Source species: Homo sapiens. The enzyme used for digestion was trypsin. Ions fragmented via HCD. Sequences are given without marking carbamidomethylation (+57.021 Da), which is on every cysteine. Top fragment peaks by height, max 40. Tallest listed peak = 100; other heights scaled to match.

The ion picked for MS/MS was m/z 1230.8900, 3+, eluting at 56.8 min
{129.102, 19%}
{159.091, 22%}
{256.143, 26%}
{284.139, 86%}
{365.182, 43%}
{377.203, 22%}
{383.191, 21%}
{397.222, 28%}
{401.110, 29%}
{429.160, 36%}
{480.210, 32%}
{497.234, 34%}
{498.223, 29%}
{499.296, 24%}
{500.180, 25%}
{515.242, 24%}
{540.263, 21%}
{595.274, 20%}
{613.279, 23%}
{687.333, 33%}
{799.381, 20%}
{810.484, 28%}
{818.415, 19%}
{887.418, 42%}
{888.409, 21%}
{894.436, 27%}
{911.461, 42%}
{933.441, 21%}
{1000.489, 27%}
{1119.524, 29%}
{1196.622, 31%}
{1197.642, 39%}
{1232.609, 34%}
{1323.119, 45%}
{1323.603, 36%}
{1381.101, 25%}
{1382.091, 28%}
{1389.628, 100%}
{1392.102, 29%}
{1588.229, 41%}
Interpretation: EGLTNPWIPDNWSWGGVASEHCPVLAEFYTEK selected as M+1 (80%); alternatively EGLTNPWIPDN(+0.98)WSWGGVASEHCPVLAEFYTEK (10%)
From protein: Endonuclease/exonuclease/phosphatase family domain-containing protein 1 (EEPD1, Q7L9B9)
Taxon: Homo sapiens
Measured neutral mass: 3689.648 Da (M+1 peak)
Annotation (top candidate): 377.20 [y3]; 540.26 [y4]; 687.33 [y5]; 887.42 [y7]; 1000.49 [y8]; 1196.62 [y10]; 1588.23 [y27^2]; 515.24 [b5]; 911.46 [b8]; 129.10 [y1-18]; 1381.10 [y24-18^2]; 383.19 [b4-18]; 497.23 [b5-18]; 498.22 [b5-17]; 595.27 [b6-17]; 894.44 [b8-17]; 397.22 [internal PWI]; 159.09 [W immonium]